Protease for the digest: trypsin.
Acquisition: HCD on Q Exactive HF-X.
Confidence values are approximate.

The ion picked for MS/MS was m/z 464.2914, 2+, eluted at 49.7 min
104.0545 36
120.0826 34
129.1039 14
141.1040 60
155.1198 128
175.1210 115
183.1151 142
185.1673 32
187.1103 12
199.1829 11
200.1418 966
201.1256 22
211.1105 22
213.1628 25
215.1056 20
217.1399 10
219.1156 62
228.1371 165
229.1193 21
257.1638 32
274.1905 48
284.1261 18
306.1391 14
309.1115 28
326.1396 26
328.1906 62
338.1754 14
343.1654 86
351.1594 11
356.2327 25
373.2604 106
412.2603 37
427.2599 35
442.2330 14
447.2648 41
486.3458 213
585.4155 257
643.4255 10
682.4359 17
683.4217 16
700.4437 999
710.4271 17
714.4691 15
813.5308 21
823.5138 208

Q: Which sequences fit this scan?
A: NIDVLVVR
Confidence: almost certain

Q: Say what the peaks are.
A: 175.1210: y1+, 185.1673: VL-CO internal, 187.1103: DV-CO internal, 200.1418: a2+, 201.1256: ID-CO internal, 211.1105: b2-NH3+, 213.1628: VL internal, 215.1056: DV internal, 228.1371: b2+, 229.1193: ID internal, 257.1638: y2-NH3+, 274.1905: y2+, 326.1396: b3-NH3+, 328.1906: IDV internal, 343.1654: b3+, 356.2327: y3-NH3+, 373.2604: y3+, 427.2599: DVLV internal, 442.2330: b4+, 486.3458: y4+, 585.4155: y5+, 682.4359: y6-H2O+, 683.4217: y6-NH3+, 700.4437: y6+, 813.5308: y7+

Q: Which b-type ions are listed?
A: b2, b3 and b4.

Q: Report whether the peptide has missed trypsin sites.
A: None present.

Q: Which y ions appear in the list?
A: y1, y2, y3, y4, y5, y6 and y7.

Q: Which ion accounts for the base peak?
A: mz=700.4437; ion=y6+; description=the last 6 residues (DVLVVR), charge 1+